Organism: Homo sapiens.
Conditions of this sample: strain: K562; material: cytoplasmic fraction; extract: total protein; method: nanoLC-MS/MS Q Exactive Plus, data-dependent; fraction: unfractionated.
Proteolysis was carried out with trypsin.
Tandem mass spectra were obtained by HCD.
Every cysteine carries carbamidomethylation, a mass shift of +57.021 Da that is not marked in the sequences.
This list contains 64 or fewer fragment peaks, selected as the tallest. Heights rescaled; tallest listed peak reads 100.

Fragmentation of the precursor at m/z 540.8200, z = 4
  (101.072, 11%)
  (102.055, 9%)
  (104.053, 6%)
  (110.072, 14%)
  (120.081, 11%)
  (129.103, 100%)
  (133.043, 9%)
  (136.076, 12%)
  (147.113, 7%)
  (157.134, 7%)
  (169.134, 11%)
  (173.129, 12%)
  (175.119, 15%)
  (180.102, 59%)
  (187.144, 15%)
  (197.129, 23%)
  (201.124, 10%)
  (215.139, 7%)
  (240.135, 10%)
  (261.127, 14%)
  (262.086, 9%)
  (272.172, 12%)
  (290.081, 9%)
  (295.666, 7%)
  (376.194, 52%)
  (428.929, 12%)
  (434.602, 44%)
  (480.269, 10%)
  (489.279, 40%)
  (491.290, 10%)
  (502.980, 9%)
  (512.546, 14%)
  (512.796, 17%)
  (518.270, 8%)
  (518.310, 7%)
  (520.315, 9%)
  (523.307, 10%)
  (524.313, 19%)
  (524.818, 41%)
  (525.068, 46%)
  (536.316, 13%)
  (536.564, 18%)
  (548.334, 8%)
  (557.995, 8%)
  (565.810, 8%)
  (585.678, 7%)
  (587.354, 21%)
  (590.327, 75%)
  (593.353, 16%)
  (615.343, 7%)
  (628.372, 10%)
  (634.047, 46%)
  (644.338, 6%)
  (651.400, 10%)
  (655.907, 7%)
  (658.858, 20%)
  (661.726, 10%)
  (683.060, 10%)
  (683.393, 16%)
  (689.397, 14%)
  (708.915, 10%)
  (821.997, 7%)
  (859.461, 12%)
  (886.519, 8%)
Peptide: LM(ox)KEILDKKVEKVTISNR (0.90)
PTMs: oxidation on M2
Chemical formula: C94H170N26O29S
Theoretical neutral mass: 2159.2348 Da
Observed mass: 2159.251 Da
Stretches of unproven order: V10-K12, S16-N17
Labelled peaks:
- 590.327: y5
- 376.194: y3
- 525.068: prec-CH4SO⁴⁺+i
- 634.047: y16³⁺
- 434.602: y11³⁺
- 524.818: prec-CH4SO⁴⁺
- 489.279: y4
- 197.129: b2-CH4SO
- 587.354: y10²⁺
- 524.313: b13³⁺
- 536.564: prec-NH3⁴⁺
- 512.796: y17⁴⁺+i
- 683.393: y17³⁺+i
- 175.119: y1
- 187.144: TI-CO internal
- 512.546: y17⁴⁺
- 689.397: y6
- 261.127: b2
- 536.316: prec-H2O⁴⁺
- 859.461: b7
- 173.129: VT-CO internal
- 651.400: y11²⁺
- 683.060: y17³⁺
- 201.124: VT internal
- 523.307: y9²⁺
- 708.915: y12²⁺
- 491.290: b12³⁺
- 102.055: Imm-E
- 548.334: y14³⁺
- 886.519: y15²⁺
- 557.995: b14³⁺
- 518.270: b4
- 821.997: y14²⁺
- 215.139: TI internal
- 295.666: y5²⁺
- 104.053: Imm-M